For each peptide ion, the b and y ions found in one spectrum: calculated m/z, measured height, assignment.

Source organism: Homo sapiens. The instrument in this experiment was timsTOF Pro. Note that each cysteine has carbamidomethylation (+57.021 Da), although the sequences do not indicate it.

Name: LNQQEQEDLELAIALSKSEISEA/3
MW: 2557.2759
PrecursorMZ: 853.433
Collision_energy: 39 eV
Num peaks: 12
419.2137 734 y4
613.2940 85 b5
763.3832 700 y7
850.4152 521 y8
870.3952 999 b7
963.4993 487 y9
985.4221 401 b8
1034.5364 376 y10
1098.5062 879 b9
1127.0841 495 b20++
1235.1213 973 b22++
1340.6328 777 b11

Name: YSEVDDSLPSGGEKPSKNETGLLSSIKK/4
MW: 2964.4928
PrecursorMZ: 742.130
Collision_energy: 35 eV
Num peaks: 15
380.1452 990 b3
475.3239 581 y4
479.2137 954 b4
594.2406 826 b5
659.3904 936 y12++
675.4399 608 y6
709.2675 200 b6
751.4329 944 y14++
788.5240 790 y7
845.5455 82 y8
888.9180 82 b17++
1029.0656 799 y20++
1085.6075 481 y21++
1129.1235 681 y22++
1244.1505 999 y24++

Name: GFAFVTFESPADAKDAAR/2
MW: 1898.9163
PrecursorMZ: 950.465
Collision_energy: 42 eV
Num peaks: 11
276.1343 638 b3
423.2027 879 b4
522.2711 999 b5
623.3188 416 b6
631.3522 749 y6
899.4298 731 b8
914.4690 287 y9
1001.5010 83 y10
1130.5437 426 y11
1378.6598 398 y13
1477.7281 555 y14

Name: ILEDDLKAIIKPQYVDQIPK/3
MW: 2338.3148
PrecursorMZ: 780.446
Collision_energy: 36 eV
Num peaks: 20
244.1656 999 y2
356.2180 450 b3
471.2449 770 b4
544.2928 508 y9++
586.2719 672 b5
600.3351 508 y5
608.3402 884 y10++
820.9904 459 y14++
862.4669 663 y7
898.4880 729 b8
928.0142 475 b16++
992.5593 614 y17++
1011.5721 344 b9
1048.5856 532 b18++
1057.0806 524 y18++
1087.5782 270 y9
1113.6227 442 y19++
1124.6561 164 b10
1252.7511 720 b11
1328.7573 467 y11

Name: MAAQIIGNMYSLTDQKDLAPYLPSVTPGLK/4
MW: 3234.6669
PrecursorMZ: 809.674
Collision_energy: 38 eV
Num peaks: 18
317.2183 360 y3
399.7396 347 y8++
402.1806 343 b4
414.2711 196 y4
456.2816 355 y9++
515.2646 284 b5
515.3188 493 y5
586.3397 681 y11++
614.3872 222 y6
628.3487 109 b6
685.3702 163 b7
701.4192 247 y7
798.4720 999 y8
799.4131 405 b8
911.5560 289 y9
930.4536 297 b9
1033.0083 259 b19++
1361.1849 38 b25++

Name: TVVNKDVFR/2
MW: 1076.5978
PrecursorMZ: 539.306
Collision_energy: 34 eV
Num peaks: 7
300.1918 153 b3
421.2558 547 y3
536.2827 284 y4
664.3777 532 y5
778.4206 715 y6
877.4890 999 y7
903.4935 510 b8

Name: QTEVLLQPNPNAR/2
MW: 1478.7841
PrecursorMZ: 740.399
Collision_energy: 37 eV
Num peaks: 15
230.1135 372 b2
359.1561 429 b3
457.2518 339 y4
458.2245 344 b4
571.3086 410 b5
668.3475 999 y6
684.3926 316 b6
796.4060 669 y7
812.4512 410 b7
909.4901 146 y8
909.5040 42 b8
1022.5742 283 y9
1023.5469 316 b9
1121.6426 99 y10
1250.6852 391 y11

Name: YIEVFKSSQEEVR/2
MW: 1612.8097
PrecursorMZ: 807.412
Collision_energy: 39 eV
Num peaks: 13
274.1874 684 y2
277.1547 999 b2
505.2657 369 b4
532.2725 999 y4
652.3341 684 b5
660.3311 945 y5
747.3632 608 y6
834.3952 803 y7
962.4902 109 y8
1109.5586 261 y9
1208.6270 630 y10
1337.6696 717 y11
1340.6368 760 b11